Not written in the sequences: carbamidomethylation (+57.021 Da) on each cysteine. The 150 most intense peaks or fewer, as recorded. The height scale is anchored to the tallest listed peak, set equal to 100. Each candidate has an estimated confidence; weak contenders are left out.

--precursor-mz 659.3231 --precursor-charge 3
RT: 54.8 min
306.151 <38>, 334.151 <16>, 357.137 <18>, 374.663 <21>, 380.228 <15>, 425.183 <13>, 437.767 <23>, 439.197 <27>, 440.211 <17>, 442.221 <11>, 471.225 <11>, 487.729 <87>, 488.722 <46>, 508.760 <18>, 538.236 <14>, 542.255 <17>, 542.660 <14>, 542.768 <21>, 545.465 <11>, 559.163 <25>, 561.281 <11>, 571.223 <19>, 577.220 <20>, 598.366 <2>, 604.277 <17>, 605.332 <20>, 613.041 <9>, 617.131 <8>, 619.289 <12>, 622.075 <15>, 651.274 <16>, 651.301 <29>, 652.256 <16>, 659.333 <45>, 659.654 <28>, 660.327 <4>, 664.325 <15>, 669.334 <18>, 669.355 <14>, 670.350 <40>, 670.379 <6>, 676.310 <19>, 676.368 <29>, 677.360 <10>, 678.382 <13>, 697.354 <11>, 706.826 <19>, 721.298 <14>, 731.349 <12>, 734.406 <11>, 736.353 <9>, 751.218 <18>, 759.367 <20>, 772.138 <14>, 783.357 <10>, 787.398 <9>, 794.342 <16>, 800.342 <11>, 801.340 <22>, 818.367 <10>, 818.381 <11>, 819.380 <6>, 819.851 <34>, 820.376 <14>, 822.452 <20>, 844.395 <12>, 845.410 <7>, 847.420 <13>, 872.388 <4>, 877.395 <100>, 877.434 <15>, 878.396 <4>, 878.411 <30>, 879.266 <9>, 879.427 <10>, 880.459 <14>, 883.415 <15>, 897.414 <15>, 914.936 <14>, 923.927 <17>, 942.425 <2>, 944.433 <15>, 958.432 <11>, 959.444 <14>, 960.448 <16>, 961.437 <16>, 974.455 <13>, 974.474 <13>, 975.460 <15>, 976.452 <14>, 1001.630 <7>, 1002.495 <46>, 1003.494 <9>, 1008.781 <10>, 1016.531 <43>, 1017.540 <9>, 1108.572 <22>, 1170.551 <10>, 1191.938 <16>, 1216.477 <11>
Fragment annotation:
- 651.301: y5
- 877.395: y7 +PE
- 439.197: y7(2+)
- 974.455: y8 +P
- 487.729: y8(2+)
- 914.936: y16(2+)
- 334.151: b2 +FW
- 731.349: b6
- 818.381: b7 +S
- 1002.495: b9 +LA
- 801.340: b7-NH3
- 306.151: a2
- 819.380: b7+i
- 878.396: y7+i
- 975.460: y8+i
- 1003.494: b9+i
Peptide call: FWKPGDSLAPPEVDFDR, 90%
PTMs: none
Error: -0.1 ppm
Backbone bonds with an ion: 7 of 16
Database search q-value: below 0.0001
Residues the ladder does not order: K3-D6, L8-A9, P11-E12, V13-R17

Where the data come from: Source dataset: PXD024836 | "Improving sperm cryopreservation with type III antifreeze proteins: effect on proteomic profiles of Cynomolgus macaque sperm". The sample: organism: Macaca fascicularis; material: sperm. Cleavage enzyme: trypsin. Mass spectrometer used: timsTOF Pro.